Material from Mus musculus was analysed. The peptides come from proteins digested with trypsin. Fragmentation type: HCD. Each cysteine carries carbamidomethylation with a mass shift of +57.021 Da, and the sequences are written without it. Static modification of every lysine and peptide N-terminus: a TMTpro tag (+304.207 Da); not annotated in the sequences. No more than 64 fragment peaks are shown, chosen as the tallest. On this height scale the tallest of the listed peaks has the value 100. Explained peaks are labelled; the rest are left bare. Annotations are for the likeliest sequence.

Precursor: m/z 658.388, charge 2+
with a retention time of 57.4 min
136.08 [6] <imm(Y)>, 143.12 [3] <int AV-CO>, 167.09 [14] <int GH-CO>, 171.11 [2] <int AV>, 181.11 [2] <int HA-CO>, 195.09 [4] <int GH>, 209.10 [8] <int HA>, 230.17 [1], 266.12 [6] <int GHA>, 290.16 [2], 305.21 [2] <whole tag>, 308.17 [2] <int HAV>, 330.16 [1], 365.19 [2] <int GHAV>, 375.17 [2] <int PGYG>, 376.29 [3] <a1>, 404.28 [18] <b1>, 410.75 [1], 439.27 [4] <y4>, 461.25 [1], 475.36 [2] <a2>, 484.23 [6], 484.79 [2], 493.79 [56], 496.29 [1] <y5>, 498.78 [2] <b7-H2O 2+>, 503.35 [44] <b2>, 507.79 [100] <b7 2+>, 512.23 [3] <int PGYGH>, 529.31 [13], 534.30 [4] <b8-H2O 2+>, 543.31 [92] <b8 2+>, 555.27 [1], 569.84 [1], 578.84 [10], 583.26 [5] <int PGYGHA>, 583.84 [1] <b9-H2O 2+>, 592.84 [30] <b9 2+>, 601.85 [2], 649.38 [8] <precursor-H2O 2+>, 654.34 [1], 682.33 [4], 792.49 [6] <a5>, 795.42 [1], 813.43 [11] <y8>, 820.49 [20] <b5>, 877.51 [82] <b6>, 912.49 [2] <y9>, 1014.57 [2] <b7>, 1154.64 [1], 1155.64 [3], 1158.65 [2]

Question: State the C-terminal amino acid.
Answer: Leucine or isoleucine (L/I).

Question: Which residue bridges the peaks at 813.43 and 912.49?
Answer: The observed gap, 99.06, agrees with the residue mass of valine (V), 99.07.

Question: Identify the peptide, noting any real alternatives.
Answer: VVPGYGHAVL
Confidence in the match: 99%